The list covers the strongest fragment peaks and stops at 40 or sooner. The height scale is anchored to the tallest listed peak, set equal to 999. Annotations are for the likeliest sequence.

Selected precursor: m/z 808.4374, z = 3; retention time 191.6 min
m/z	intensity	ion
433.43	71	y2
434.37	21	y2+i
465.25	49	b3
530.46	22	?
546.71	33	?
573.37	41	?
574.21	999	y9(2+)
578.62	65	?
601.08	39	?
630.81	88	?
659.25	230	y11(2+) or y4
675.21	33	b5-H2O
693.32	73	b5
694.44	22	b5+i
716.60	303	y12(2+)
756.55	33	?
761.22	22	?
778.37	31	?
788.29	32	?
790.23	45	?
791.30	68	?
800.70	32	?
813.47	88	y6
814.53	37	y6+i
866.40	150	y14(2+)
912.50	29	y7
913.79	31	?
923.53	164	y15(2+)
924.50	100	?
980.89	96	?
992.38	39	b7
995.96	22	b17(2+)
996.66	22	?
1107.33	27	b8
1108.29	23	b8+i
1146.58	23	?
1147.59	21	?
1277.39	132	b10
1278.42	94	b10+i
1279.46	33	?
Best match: YDWLDIWDGIPHVGPLIGK[+229.1629]
Certainty: 0.99
Molecular formula: C114[13C]4H172N25[15N]O29; Theoretical neutral mass: 2422.2888 Da; Mass error: +0.6 ppm; Organism: Mus musculus

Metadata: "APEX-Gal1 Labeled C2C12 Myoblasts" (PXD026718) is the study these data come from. The sample originates from Mus musculus. Conditions of this sample: strain: C2C12; material: myoblast cells; treatment: APEX-galectin-1 proximity labeling; extract: streptavidin enrichment of biotinylated proteins. The peptides result from digestion with trypsin. The peptide ions were fragmented by CID; the mass spectrometer was Orbitrap Fusion. The fragment scans are low resolution (about ±0.5 m/z).